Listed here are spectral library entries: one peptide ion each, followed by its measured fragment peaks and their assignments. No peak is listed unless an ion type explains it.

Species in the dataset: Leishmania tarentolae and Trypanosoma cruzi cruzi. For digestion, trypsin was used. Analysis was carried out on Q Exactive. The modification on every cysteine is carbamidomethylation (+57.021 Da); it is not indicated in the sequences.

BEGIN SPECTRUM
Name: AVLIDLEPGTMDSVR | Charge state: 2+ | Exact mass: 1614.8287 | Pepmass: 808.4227
#m/z (Th) | RA | ion
143.118 | 11 | a2
171.113 | 25 | b2
175.119 | 5 | y1
199.180 | 7 | internal LI-CO
201.123 | 2 | internal ID-CO
213.160 | 2 | internal VL
227.175 | 3 | internal LI
229.118 | 4 | internal ID
243.134 | 3 | internal LE
284.197 | 36 | b3
342.201 | 17 | internal LID
358.160 | 5 | internal DLE
361.219 | 11 | y3
369.286 | 2 | a4
397.280 | 4 | b4
431.708 | 3 | y8++
441.272 | 2 | internal VLID
455.289 | 2 | internal LIDL
471.245 | 4 | internal IDLE
476.247 | 2 | y4
494.298 | 2 | b5-H2O
502.196 | 1 | internal PGTMD
512.306 | 7 | b5
607.290 | 2 | y5
625.388 | 2 | b6
754.438 | 1 | b7
765.358 | 3 | y7
844.402 | 2 | y8-H2O
845.386 | 3 | y8-NH3
862.408 | 100 | y8
973.442 | 5 | y9-H2O
991.450 | 20 | y9
1104.537 | 18 | y10
1201.546 | 2 | y11-H2O
1219.562 | 38 | y11
1332.643 | 13 | y12
1445.731 | 3 | y13
END SPECTRUM
Match confidence: secure, 99%